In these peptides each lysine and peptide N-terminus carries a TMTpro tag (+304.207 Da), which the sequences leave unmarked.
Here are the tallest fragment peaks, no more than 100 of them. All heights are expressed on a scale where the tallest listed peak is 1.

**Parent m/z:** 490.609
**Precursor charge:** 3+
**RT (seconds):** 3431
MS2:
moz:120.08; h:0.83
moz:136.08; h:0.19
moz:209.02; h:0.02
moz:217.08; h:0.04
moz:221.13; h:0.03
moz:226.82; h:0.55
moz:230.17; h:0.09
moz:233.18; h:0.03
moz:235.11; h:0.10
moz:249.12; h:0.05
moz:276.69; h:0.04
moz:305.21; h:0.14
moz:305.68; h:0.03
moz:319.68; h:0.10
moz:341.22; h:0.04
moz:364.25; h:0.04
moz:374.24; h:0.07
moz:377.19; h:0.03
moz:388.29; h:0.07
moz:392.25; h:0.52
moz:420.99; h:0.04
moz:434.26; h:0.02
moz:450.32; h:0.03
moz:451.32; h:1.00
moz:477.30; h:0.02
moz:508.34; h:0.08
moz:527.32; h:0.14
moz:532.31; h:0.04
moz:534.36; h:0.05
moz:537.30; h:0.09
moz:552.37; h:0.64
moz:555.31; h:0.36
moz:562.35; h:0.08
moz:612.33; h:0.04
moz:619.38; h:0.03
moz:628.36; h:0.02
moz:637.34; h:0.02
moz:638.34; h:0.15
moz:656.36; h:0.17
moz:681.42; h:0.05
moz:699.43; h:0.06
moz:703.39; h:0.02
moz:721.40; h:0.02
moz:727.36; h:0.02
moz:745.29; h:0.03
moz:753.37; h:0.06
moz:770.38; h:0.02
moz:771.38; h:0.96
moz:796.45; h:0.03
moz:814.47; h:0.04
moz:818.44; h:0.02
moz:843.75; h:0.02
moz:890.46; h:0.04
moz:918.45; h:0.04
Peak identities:
451.32	y1 +K
552.37	y2 +T
276.69	y2^2+
699.43	y3 +F
814.47	y4 +D
392.25	b1 +S
555.31	b2 +Y
656.36	b3 +T
771.38	b4 +D
918.45	b5 +F
534.36	y2-H2O
681.42	y3-H2O
341.22	y3-H2O^2+
796.45	y4-H2O
537.30	b2-H2O
638.34	b3-H2O
753.37	b4-H2O
364.25	a1
527.32	a2
628.36	a3
890.46	a5
217.08	internal-TD
221.13	internal-FT-CO
249.12	internal-FT
120.08	imm. F
136.08	imm. Y
305.21	whole tag
Interpretation: SYTDFTK, very strong
Modified residues: only the fixed ones
Formula: C55[13C]14H106N10[15N]4O20
Explained intensity: 78%
Bond coverage: 6 of 6
Protein: Adventurous gliding motility protein U (B9G79_14345, A0A1Z3NB59)
Protein's organism: Bdellovibrio bacteriovorus
Precursor neutral mass: 1468.805 Da
Order taken from the database: none

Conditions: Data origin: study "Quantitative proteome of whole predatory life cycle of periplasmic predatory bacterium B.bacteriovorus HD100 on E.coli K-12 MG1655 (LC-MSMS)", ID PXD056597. The origin of the sample is Bdellovibrio bacteriovorus HD100. Sample details: strain: HD100 and K-12 MG1655; material: cell pellet; genotype: wild type; medium: Ca/HEPES buffer. For digestion, trypsin was used. The instrument used was Orbitrap Fusion Lumos.